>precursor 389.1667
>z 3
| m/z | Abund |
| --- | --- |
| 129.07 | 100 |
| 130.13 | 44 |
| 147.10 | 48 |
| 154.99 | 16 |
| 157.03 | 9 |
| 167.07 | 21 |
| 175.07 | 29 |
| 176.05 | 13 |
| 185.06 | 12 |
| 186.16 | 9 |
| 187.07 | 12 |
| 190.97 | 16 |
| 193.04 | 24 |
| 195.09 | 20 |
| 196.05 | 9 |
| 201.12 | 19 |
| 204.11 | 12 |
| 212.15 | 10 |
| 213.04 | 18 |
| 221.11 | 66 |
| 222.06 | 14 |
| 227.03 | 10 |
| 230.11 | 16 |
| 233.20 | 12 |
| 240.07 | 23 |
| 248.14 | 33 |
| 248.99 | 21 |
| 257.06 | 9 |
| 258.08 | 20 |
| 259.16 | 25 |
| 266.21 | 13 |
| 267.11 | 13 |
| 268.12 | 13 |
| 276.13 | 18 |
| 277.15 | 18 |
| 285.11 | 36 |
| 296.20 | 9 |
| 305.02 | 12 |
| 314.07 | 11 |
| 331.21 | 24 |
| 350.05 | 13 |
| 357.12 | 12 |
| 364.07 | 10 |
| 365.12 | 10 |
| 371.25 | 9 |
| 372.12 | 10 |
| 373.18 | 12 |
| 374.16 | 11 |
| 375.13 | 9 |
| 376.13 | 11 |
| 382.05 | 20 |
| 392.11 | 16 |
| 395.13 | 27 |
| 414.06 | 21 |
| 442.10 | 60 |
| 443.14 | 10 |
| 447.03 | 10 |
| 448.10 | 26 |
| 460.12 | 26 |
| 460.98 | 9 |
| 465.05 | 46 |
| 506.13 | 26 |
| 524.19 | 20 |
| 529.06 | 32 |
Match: M(+15.99)HEDIEM(+15.99)TK
Confidence: firm
Mods: oxidation on M1 and oxidation on M7; Chemical formula: C46H76N12O19S2; Theoretical neutral mass: 1164.4791 Da; Mass error: -0.7 ppm; Backbone bonds with an ion: 7 of 8; Order not fixed by the main ion series: M1-H2
Assignments:
y1-18	129.07
y1	147.10
y2-18	230.11
y2	248.14
a2	257.06
b2	285.11
y3	395.13
b3	414.06
y4	524.19
b4	529.06

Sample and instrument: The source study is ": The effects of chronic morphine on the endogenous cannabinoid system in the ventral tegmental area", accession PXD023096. The sample was prepared from Rattus norvegicus. Experimental condition: strain: Sprague Dawley; material: ventral tegmental area tissue; extract: RIPA lysate, SDS-PAGE in-gel trypsin digest. Mass spectrometer: Orbitrap Fusion Lumos. The fragment scans are low resolution (about ±0.5 m/z).